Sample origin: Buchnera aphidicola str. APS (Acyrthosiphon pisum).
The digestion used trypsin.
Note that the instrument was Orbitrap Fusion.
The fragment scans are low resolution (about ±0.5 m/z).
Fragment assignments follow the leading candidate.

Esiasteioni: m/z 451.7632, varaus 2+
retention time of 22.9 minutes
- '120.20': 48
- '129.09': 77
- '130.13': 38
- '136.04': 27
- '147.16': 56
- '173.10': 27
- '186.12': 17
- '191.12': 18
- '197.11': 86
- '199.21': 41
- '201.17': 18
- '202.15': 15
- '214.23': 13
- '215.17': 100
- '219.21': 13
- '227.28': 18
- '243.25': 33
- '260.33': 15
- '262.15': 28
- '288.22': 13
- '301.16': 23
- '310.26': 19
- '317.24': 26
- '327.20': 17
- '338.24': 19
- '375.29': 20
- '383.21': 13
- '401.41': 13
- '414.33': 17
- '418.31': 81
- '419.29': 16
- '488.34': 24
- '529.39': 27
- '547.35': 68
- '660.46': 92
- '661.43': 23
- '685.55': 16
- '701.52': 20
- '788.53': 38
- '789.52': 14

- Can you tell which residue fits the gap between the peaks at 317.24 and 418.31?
  They sit 101.07 apart, and that matches threonine (T) (residue mass 101.05).

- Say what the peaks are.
  147.16 [y1], 260.33 [y2], 317.24 [y3], 418.31 [y4], 547.35 [y5], 660.46 [y6], 243.25 [b2], 129.09 [y1-18], 529.39 [y5-18], 338.24 [b3-18], 215.17 [a2], 419.29 [y4 isotope], 661.43 [y6 isotope]

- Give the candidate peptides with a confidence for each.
  EILETGIK [secure, 99%]